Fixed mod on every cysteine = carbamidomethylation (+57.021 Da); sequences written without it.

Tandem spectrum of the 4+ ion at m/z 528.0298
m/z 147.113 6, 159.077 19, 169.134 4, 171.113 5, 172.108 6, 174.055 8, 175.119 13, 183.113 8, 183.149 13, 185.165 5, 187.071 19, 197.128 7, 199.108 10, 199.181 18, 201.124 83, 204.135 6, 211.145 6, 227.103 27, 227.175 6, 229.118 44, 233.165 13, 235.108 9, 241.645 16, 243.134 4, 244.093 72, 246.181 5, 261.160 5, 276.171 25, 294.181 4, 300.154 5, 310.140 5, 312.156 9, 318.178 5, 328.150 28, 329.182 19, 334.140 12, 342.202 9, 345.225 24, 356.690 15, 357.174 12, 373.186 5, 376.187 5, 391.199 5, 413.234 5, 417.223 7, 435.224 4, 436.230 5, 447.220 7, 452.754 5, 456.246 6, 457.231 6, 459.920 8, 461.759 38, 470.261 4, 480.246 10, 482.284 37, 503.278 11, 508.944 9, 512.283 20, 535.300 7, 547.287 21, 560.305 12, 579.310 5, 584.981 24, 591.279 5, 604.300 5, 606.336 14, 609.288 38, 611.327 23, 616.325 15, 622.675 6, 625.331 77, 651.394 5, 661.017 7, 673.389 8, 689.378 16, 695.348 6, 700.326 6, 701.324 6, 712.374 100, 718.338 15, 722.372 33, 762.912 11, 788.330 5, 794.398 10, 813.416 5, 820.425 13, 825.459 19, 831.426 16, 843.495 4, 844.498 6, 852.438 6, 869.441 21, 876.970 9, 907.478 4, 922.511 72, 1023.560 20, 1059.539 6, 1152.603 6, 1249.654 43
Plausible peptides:
#1 GADLLDFKPETPITEHGLR (prob. 0.99)
Mods: none
Molecular formula: C94H149N25O30
Intensity explained: 75%
Source protein: Malate synthase (aceB, Q0K9K7)
Residues: 399-417
Taxon: Cupriavidus necator
Precursor neutral mass: 2108.090 Da
Order taken from the database: G1-A2, G17-L18
Annotation:
ion	m/z
y1	175.12
y3	345.23
y4	482.28
y4^2	241.65
y5	611.33
y6	712.37
y6^2	356.69
y7	825.46
y7^2	413.23
y8	922.51
y8^2	461.76
y9	1023.56
y9^2	512.28
y10	1152.60
y11	1249.65
y11^2	625.33
y11^3	417.22
y12^2	689.38
y12^3	459.92
y13^2	762.91
y13^3	508.94
y14^2	820.43
y14^3	547.29
y15^2	876.97
y15^3	584.98
y16^3	622.68
y17^3	661.02
b3	244.09
b4	357.17
b5	470.26
y6-NH3	695.35
y8-H2O^2	452.75
y9-H2O^2	503.28
y11-H2O^2	616.33
a4	329.18
int(AD-CO)	159.08
int(GL)	171.11
int(PI-CO)	183.15
int(AD)	187.07
int(TP)	199.11
int(LL-CO)	199.18
int(DL-CO)	201.12
int(PI)	211.15
int(PE)	227.10
int(LL)	227.18
int(DL)	229.12
int(FK)	276.17
int(ADL)	300.15
int(PET-H2O)	310.14
int(PET)	328.15
int(DLL)	342.20
int(LDF)	376.19
int(DFK)	391.20
int(KPET)	456.25
int(DLLD)	457.23
Further peaks fit a co-eluting peptide: AHVAGVAMGLILEGNK, 3+, precursor 527.29. Ions: y1 147.11, y3 318.18, b5 436.23, y4 447.22, b6 535.30, y5 560.31, b7 606.34, y6 673.39, b9 794.40, y8 843.50, b10 907.48

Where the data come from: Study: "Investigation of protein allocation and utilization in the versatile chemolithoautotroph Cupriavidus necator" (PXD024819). This sample is of Cupriavidus necator H16 origin. Conditions of this sample: strain: H16 (DSM 428); genome: GCA_000009285.2; material: whole cells; setting: chemostat steady state; medium: minimal medium, ammonium limitation (fructose carbon source); dilution rate: 0.25 per hour. Enzyme used for proteolysis: trypsin. The instrument was Q Exactive HF, and the fragmentation method was HCD.